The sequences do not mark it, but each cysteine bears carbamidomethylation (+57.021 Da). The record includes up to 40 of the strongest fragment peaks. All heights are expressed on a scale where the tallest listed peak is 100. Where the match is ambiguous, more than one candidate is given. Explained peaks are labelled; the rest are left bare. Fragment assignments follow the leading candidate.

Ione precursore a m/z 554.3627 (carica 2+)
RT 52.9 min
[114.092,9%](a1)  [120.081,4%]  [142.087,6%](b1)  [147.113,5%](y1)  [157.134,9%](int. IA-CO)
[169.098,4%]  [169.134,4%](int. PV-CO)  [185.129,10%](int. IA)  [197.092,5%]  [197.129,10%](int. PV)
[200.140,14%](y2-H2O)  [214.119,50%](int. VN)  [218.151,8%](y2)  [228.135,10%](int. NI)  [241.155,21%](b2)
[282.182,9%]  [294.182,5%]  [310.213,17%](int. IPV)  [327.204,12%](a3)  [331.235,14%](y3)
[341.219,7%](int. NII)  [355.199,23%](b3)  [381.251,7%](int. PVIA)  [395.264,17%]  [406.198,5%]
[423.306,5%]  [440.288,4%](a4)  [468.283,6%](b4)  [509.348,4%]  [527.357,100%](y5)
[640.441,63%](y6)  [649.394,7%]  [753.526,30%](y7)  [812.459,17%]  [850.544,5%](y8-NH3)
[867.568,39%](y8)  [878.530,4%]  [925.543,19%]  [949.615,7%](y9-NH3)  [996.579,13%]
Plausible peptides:
- (+42.01)-VVNIIPVIAK, probability 99%
Formula: C53H94N12O13
Monoisotopic mass: 1106.7063 Da
Explained intensity: 81%
Observed mass: 1106.711 Da
Stretches of unproven order: P6-V7

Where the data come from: Source organism: Homo sapiens. Proteins were proteolysed with trypsin. Peptides were fragmented with HCD.